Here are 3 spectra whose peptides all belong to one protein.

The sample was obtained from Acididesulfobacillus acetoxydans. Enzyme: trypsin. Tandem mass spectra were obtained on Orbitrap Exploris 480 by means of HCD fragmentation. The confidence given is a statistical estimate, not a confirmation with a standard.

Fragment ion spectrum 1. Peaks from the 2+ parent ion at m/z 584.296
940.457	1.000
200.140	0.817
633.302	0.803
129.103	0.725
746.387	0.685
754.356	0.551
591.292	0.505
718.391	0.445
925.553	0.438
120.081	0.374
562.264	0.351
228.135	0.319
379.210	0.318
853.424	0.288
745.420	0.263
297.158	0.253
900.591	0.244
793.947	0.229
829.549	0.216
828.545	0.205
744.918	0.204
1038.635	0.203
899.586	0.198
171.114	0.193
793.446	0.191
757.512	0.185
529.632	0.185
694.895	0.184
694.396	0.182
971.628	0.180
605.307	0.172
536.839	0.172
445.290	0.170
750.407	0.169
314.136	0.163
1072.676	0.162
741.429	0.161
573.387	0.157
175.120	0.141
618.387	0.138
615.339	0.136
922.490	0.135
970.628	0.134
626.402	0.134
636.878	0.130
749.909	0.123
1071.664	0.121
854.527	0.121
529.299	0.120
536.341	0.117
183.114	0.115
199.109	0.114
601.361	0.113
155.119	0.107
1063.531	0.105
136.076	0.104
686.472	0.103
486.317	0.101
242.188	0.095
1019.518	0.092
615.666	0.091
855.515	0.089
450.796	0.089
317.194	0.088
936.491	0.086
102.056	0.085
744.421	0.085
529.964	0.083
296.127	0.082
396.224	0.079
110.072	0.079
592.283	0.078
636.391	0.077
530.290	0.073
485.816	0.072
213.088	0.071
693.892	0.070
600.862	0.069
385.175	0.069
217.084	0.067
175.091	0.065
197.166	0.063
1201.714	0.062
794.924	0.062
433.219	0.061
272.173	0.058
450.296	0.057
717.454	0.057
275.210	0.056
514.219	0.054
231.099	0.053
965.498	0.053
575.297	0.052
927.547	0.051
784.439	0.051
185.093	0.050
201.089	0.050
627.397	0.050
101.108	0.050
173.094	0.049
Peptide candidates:
1. NLSVYPDFGR (very high)
Assigned peaks:
175.120 → y1
379.210 → y3
591.292 → y5
754.356 → y6
853.424 → y7
940.457 → y8
228.135 → b2
297.158 → b3-H2O
396.224 → b4-H2O
200.140 → a2
120.081 → Imm-F
136.076 → Imm-Y
Likely co-fragmented peptide: RFEEALPTDAETAAAALKKAAR (4+, m/z 583.32): y3 317.194, b3 433.219, y4 445.290, b4 562.264, y5 573.387, b5 633.302, y6 686.472, b6 746.387, y7 757.512, y8 828.545, y9 899.586, y11 1071.664

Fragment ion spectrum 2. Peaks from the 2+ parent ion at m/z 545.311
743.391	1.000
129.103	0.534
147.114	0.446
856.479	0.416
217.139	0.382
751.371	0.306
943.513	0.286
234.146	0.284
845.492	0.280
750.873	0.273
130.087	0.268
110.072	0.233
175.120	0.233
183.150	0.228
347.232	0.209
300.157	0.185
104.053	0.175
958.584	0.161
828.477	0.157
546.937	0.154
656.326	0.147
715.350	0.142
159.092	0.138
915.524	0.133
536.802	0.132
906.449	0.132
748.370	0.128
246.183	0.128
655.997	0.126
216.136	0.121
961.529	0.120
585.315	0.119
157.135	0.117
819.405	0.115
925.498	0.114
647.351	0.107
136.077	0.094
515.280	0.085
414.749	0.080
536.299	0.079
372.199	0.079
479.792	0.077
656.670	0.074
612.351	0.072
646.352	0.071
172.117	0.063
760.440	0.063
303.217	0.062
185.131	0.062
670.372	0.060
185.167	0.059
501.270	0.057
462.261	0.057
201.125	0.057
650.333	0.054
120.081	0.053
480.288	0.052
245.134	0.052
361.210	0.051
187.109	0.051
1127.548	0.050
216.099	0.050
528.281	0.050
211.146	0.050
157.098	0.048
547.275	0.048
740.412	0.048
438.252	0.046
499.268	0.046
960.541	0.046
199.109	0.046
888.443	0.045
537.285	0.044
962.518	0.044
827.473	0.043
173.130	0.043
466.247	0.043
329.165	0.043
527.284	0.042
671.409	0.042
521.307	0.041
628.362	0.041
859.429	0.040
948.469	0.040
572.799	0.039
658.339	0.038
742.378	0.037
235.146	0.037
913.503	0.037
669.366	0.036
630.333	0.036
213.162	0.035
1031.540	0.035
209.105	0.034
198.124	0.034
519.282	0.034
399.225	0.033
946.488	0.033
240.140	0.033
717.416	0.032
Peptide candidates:
1. MINRIDLSK (very high)
Assigned peaks:
147.114 → y1
234.146 → y2
347.232 → y3
462.261 → y4
845.492 → y7
958.584 → y8
479.792 → y8²⁺
245.134 → b2
515.280 → b4
628.362 → b5
743.391 → b6
372.199 → b6²⁺
856.479 → b7
943.513 → b8
129.103 → y1-H2O
130.087 → y1-NH3
216.136 → y2-H2O
827.473 → y7-H2O
828.477 → y7-NH3
925.498 → b8-H2O
217.139 → a2
536.299 → p-H2O²⁺
536.802 → p-NH3²⁺
173.130 → int(LS-CO)
201.125 → int(LS)
499.268 → int(NRID)
104.053 → Imm-M

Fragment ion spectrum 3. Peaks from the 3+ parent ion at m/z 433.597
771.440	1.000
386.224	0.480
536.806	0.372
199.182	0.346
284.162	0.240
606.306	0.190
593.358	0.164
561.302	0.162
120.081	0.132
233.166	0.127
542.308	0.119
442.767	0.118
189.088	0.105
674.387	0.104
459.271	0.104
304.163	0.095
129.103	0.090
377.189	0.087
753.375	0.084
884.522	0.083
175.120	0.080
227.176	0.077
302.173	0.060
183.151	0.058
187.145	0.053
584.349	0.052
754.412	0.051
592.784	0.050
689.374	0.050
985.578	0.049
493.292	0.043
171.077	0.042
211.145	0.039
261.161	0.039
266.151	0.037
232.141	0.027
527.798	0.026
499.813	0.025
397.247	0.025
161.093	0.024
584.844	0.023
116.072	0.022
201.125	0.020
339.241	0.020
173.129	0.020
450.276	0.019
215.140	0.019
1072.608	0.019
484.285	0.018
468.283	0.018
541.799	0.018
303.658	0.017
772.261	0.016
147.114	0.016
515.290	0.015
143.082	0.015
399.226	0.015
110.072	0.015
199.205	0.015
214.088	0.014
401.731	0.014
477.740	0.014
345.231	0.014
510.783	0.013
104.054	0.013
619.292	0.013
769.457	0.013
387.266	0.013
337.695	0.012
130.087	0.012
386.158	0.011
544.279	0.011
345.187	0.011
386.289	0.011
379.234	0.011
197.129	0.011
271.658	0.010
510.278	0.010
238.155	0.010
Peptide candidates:
1. ILSTLPIKEER (very high)
Assigned peaks:
175.120 → y1
304.163 → y2
561.302 → y4
674.387 → y5
337.695 → y5²⁺
771.440 → y6
386.224 → y6²⁺
884.522 → y7
442.767 → y7²⁺
985.578 → y8
493.292 → y8²⁺
1072.608 → y9
536.806 → y9²⁺
227.176 → b2
544.279 → y4-NH3
754.412 → y6-NH3
484.285 → y8-H2O²⁺
527.798 → y9-H2O²⁺
584.349 → y10-H2O²⁺
397.247 → b4-H2O
199.182 → a2
161.093 → int(ST-CO)
171.077 → int(ST-H2O)
173.129 → int(LS-CO)
183.151 → int(LP-CO)
187.145 → int(TL-CO)
189.088 → int(ST)
197.129 → int(TL-H2O)
201.125 → int(LS)
211.145 → int(LP)
215.140 → int(TL)
284.162 → int(LST-H2O)
302.173 → int(LST)
339.241 → int(PIK)
399.226 → int(STLP)
468.283 → int(PIKE)

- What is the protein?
  D-isomer specific 2-hydroxyacid dehydrogenase, NAD-binding domain conserved site (DEACI_1960, A0A8S0W476).

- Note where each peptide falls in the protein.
  ILSTLPIKEER (3-13), NLSVYPDFGR (292-301), MINRIDLSK (302-310).

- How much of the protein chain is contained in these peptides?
  10% of the sequence (30 out of 312 residues).